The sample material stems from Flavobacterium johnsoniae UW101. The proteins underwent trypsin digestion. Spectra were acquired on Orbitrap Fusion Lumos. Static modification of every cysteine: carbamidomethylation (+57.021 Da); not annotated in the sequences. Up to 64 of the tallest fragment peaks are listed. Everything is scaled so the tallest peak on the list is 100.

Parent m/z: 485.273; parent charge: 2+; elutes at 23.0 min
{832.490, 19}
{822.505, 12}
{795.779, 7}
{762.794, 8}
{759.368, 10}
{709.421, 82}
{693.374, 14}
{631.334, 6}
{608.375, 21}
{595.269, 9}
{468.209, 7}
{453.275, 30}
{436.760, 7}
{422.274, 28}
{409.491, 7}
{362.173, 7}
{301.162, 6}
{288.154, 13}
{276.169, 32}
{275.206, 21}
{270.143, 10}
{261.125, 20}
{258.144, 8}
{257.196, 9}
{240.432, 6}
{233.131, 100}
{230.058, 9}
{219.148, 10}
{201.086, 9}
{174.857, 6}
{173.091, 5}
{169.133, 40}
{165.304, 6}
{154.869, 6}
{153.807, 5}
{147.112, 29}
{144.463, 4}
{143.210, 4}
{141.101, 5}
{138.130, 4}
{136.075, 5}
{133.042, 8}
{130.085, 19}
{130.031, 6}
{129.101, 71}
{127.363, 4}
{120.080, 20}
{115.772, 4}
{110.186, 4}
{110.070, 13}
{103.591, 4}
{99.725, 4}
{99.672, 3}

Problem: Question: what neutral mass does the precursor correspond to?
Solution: The value is 968.531 Da, the product of (m/z − 1.00728) and 2.

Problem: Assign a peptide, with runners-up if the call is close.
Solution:
#1 M(+15.99)ITSVFKK, 99%

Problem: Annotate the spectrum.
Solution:
  120.08 F immonium
  129.10 y1-H2O
  130.09 y1-NH3
  147.11 y1
  233.13 a2
  257.20 y2-H2O
  261.13 b2
  270.14 int(TSV-H2O)
  275.21 y2
  276.17 int(FK)
  288.15 int(TSV)
  362.17 b3
  422.27 y3
  453.28 precursor-CH4SO++
  608.38 y5
  709.42 y6
  822.51 y7

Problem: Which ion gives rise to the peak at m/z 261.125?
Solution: What appears at m/z 261.125 is b2, namely the first 2 residues (MI), charge 1+.